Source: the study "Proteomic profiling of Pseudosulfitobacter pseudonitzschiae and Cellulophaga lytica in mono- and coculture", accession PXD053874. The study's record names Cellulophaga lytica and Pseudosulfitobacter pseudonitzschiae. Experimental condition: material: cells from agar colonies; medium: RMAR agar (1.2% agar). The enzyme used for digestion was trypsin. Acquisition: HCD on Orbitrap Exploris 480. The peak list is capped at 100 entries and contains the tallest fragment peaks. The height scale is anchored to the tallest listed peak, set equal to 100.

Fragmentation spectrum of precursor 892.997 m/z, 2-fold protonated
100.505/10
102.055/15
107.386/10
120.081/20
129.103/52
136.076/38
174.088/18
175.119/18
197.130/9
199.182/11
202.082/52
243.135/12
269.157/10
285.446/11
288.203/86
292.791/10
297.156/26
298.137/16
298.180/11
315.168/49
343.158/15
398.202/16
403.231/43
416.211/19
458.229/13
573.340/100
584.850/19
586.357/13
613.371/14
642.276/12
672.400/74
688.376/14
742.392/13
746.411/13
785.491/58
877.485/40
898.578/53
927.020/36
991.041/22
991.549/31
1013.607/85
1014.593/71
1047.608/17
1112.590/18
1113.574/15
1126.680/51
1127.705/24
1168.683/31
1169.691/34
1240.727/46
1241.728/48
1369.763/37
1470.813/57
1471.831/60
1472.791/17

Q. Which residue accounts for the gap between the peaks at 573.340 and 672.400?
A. Observed 99.060, residue mass 99.068, matched to valine (V).

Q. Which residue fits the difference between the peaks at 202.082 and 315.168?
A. The gap equals 113.086 and corresponds to leucine or isoleucine (L/I), which has a residue mass of 113.084.

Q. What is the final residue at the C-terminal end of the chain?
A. The residue is arginine (R).

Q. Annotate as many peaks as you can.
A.
175.119 y1 +R
288.203 y2 +L
403.231 y3 +D
573.340 y5 +GI
672.400 y6 +V
785.491 y7 +L
898.578 y8 +L
1013.607 y9 +D
1126.680 y10 +L
1240.727 y11 +N
1369.763 y12 +E
1470.813 y13 +T
202.082 b2 +NS
315.168 b3 +L
416.211 b4 +T
1113.574 b10
297.156 b3-H2O
298.137 b3-NH3
398.202 b4-H2O
642.276 b6-NH3
174.088 a2
102.055 imm E
1241.728 y11 isotope

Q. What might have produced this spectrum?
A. NSLTENLDLLVGIDLR
Assignment confidence: very strong
Lower-ranked matches: none in contention